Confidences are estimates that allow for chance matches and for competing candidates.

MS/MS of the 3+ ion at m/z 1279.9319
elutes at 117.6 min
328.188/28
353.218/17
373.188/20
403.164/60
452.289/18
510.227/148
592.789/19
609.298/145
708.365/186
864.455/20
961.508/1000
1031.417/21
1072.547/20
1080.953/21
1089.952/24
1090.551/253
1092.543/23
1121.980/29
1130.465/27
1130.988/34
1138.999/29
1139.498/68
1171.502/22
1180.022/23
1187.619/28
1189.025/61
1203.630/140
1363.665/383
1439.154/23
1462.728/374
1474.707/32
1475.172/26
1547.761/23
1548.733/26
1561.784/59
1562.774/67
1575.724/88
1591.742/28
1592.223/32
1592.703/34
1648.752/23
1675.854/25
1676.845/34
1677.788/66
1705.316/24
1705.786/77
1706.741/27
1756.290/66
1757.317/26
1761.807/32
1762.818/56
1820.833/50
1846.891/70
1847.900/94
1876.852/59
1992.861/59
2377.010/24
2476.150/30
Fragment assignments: [(510.227, "y4"), (609.298, "y5"), (708.365, "y6"), (864.455, "y8"), (961.508, "y9"), (1090.551, "y10"), (1203.630, "y11"), (1363.665, "y12"), (1462.728, "y13"), (1561.784, "y14"), (1675.854, "y15"), (1846.891, "y17"), (328.188, "b3"), (1575.724, "b15"), (1761.807, "b16"), (1876.852, "b17"), (1138.999, "b21++"), (1439.154, "b26++"), (1072.547, "y10-H2O"), (1130.465, "b21-NH3++"), (1180.022, "b22-NH3++"), (353.218, "internal PGVV"), (373.188, "internal VC[+57.0215]L"), (403.164, "internal C[+57.0215]LE"), (452.289, "internal PGVVV"), (1139.498, "b21++ iso1"), (1562.774, "y14 iso1"), (1676.845, "y15 iso1"), (1762.818, "b16 iso1"), (1847.900, "y17 iso1")]
Putative peptide: VVETGGNSFAAEREQWDDGNNVVC[+57.0215]LEPGVVVGYDR 90%
Modified residues: carbamidomethylation on C24; Molecular formula: C164H249N47O58S; Calculated monoisotopic mass: 3836.7700 Da; Precursor mass error: +1.0 ppm; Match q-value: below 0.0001; Observed mass: 3836.774 Da; Residues whose order the peaks leave open: V1-E3, T4-Q15, G19-N20, G28-V29, G32-R35

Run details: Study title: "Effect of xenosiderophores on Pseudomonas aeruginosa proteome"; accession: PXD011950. This one is from Pseudomonas aeruginosa PAO1. Sample details: strain: PAO1; material: cell lysate; medium: iron-starvation medium. Protein digestion was performed with trypsin. These spectra were measured on Q Exactive.